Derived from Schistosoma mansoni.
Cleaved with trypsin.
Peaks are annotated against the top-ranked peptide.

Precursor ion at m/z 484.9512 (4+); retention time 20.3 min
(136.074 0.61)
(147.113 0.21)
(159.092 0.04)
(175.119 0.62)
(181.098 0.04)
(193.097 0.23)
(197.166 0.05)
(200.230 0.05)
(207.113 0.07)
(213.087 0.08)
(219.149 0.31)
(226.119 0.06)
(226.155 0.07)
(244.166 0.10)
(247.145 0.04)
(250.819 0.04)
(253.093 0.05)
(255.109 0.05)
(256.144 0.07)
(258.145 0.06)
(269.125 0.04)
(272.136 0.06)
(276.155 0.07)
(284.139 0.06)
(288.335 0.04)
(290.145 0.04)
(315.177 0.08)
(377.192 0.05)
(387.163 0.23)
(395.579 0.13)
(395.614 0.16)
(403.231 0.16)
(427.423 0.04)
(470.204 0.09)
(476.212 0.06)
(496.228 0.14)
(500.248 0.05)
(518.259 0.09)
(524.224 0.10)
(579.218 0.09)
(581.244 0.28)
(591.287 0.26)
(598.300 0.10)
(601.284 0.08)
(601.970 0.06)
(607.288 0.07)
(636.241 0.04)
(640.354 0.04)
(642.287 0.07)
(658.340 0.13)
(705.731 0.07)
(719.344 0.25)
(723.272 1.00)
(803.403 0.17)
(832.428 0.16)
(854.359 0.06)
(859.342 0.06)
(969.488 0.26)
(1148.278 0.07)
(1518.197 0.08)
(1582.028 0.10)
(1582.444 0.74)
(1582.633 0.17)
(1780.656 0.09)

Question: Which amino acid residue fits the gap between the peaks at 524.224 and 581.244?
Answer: They sit 57.020 apart, and that matches glycine (G) (residue mass 57.021).

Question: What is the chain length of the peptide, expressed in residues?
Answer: Length: 15 residues.

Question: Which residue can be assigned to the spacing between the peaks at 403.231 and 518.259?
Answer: A difference of 115.028 is observed; it matches aspartate (D), residue mass 115.027.

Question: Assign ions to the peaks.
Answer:
y(1) +R: 175.119
y(3) +VE: 403.231
y(4) +D: 518.259
y(6) +ER: 803.403
b(2) +DR: 272.136
b(3) +D: 387.163
b(4) +H: 524.224
b(5) +G: 581.244
b(7) +YD: 859.342
y(4)-H2O: 500.248
b(2)-NH3: 255.109
a(4): 496.228
imm. Y: 136.074

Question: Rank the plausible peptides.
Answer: DRDHGYDC[Carbamidomethyl]DERDVER (high)